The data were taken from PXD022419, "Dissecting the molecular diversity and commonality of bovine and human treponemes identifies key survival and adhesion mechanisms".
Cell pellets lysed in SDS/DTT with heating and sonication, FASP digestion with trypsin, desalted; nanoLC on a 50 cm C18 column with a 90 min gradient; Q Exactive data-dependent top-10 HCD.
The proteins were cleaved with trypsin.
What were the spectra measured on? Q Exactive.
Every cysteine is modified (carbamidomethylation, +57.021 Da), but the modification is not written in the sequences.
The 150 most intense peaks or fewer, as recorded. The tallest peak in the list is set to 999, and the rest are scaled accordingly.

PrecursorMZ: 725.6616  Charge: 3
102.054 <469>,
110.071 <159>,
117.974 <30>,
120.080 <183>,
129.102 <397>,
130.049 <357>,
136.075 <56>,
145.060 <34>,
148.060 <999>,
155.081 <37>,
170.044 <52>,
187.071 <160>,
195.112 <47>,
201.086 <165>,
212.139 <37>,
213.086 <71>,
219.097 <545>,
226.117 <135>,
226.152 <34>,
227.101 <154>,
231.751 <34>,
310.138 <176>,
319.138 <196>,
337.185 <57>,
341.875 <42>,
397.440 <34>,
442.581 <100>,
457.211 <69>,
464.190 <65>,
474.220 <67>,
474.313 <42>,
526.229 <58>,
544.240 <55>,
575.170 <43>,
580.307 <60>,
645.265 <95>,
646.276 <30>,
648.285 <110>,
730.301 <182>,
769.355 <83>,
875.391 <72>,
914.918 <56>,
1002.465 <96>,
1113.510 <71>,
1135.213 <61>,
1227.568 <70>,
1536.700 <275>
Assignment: KTEDSSPEKPQPPDFSGEAE
Chance of being right: 90%
Monoisotopic mass: 2173.9651 Da
Precursor error: -1.0 ppm
Intensity explained: 66%
Backbone bonds with an ion: 7 of 19
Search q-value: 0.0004
Fragment annotation: 148.06 -> y1, 219.10 -> y2, 102.05 -> imm. E, 130.05 -> y1-18, 1536.70 -> b14, 120.08 -> imm. F, 310.14 -> PPD internal, 201.09 -> y2-18, 187.07 -> GE internal, 227.10 -> PE internal, 226.12 -> PQ internal, 648.29 -> b6, 1002.47 -> b9, 213.09 -> PD internal, 1227.57 -> b11, 474.22 -> b4, 580.31 -> PEKPQ internal, 544.24 -> PPDFS internal, 195.11 -> PP internal, 212.14 -> b2-18, 145.06 -> SG internal